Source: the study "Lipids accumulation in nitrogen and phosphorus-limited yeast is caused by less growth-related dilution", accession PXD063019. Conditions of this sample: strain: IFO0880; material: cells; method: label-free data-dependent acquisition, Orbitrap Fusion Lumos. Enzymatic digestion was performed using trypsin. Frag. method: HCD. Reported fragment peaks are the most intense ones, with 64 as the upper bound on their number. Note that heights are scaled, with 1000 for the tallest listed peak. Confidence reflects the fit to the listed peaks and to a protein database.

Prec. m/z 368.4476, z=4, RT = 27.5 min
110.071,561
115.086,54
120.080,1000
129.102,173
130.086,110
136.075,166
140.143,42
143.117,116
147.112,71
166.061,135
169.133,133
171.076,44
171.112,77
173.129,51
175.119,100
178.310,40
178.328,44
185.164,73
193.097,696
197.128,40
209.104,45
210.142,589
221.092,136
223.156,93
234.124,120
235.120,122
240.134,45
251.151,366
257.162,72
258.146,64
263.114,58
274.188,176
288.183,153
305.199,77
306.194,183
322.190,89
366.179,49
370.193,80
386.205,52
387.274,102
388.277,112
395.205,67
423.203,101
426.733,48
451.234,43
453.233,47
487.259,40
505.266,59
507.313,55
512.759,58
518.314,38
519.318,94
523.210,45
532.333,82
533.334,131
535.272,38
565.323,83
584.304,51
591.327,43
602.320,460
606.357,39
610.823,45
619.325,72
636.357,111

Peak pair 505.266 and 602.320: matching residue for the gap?
That is a gap of 97.054, so it matches proline (P) (residue mass 97.053).

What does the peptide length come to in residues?
It contains 13 residues.

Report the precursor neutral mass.
Evaluating 4 × (m/z − 1.00728) gives 1469.761 Da.

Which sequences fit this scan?
1) IHPVGDLHPTEQK (confidence 0.99)

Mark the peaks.
- imm. H, 110.071
- y1-H2O, 129.102
- y1-NH3, 130.086
- y1, 147.112
- a2, 223.156
- b2, 251.151
- y2-H2O, 257.162
- y2-NH3, 258.146
- internal DLH, 366.179
- y6++, 370.193
- y3-H2O, 386.205
- internal GDLH, 423.203
- y7++, 426.733
- y12+++, 453.233
- y4-H2O, 487.259
- y4, 505.266
- y9++, 512.759
- y5-H2O, 584.304
- a6, 591.327
- y5, 602.320
- y11++, 610.823
- b6, 619.325

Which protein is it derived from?
malate dehydrogenase (FGENESH: predicted gene_15.109, A0A0K3CQJ5, Rhodotorula toruloides), residues 2394 to 2406; number of other genes with the same peptide: 3.

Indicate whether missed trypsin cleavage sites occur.
None.

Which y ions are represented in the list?
y1, y4, y5, y6, y7, y9, y11 and y12.